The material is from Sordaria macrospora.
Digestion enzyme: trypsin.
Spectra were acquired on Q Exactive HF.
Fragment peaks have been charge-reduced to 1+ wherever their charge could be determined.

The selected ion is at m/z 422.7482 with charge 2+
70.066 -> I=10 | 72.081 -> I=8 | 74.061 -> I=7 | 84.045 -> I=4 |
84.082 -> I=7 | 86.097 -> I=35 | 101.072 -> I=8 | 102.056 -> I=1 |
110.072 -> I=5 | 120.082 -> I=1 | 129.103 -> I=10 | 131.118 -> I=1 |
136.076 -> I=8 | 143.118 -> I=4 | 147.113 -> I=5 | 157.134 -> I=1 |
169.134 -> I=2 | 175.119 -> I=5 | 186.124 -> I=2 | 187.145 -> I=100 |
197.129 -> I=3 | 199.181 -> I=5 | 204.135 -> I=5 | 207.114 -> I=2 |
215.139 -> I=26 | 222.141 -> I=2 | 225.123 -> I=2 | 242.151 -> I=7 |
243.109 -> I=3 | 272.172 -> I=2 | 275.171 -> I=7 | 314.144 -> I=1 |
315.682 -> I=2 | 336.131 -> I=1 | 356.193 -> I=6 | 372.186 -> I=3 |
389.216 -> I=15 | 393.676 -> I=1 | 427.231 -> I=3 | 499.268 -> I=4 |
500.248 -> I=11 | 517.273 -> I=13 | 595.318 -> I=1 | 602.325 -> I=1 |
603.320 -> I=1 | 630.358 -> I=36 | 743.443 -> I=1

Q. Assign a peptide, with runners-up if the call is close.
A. TLIQNAGK
Conf.: 99%
Could also be: none close

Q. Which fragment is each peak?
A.
187.145: a(2)
630.358: y(6)
86.097: immonium L/I
215.139: b(2)
389.216: y(4)
517.273: y(5)
500.248: y(5)-NH3
129.103: y(1)-H2O
101.072: immonium Q
74.061: a(1)
242.151: int(IQ)
84.082: immonium K-NH3
275.171: y(3)
356.193: int(IQN)
147.113: y(1)
204.135: y(2)
84.045: immonium Q-NH3
197.129: b(2)-H2O
427.231: int(IQNA)
243.109: int(QN)
372.186: y(4)-NH3
186.124: y(2)-H2O
315.682: y(6)++
743.443: y(7)
314.144: int(QNA)

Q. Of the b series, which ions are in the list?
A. b2.